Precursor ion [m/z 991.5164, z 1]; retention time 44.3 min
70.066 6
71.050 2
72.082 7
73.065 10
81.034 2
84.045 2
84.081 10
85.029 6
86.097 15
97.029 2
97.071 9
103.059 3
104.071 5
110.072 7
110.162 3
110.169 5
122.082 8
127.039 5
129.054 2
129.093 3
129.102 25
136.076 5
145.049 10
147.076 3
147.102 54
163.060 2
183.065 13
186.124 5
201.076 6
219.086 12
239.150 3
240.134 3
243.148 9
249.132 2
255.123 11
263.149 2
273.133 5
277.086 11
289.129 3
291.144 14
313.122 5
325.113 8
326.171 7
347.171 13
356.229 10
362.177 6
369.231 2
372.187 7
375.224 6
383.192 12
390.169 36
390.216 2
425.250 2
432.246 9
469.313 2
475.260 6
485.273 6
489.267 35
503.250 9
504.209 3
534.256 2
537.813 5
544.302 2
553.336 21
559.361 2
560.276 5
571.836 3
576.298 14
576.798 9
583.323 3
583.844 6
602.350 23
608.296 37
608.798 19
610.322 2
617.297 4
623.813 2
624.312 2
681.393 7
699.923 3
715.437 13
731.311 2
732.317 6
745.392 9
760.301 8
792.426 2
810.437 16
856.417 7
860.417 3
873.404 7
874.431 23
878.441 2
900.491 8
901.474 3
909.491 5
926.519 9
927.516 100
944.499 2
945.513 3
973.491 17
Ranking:
* M[Oxidation]EIIGGKEV | 99%
Modified residues: oxidation on M1
Elemental formula: C42H74N10O15S
Precursor mass error: +3.6 ppm
Intensity explained: 42%
Backbone bonds with an ion: 7 of 8
Species: Homo sapiens
Neutral mass: 990.509 Da
Ion assignments: 72.082 imm(V), 84.045 imm(E-H2O), 84.081 imm(K-NH3), 86.097 imm(L/I), 277.086 b2, 326.171 b3-CH4SO, 356.229 internal IGGK, 362.177 a3, 372.187 internal GGKE, 375.224 y3, 390.169 b3, 432.246 y4, 475.260 a4, 489.267 y5, 503.250 b4, 560.276 b5, 602.350 y6, 617.297 b6, 681.393 b7-CH4SO, 715.437 y7, 745.392 b7, 810.437 b8-CH4SO, 856.417 b8-H2O, 874.431 b8, 927.516 prec-CH4SO

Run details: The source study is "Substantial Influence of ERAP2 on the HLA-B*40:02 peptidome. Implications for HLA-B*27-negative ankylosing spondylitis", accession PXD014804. Taxonomy: Homo sapiens. Conditions of this sample: strain: HMy2.C1R transfected with HLA-B*40:02; material: B lymphoblastoid cells; extract: HLA class I-bound peptides (W6/32 immunoaffinity, acid elution). Peptides analyzed as is, no protease digest. Mass spectrometer: Q Exactive. Fragmentation method: HCD.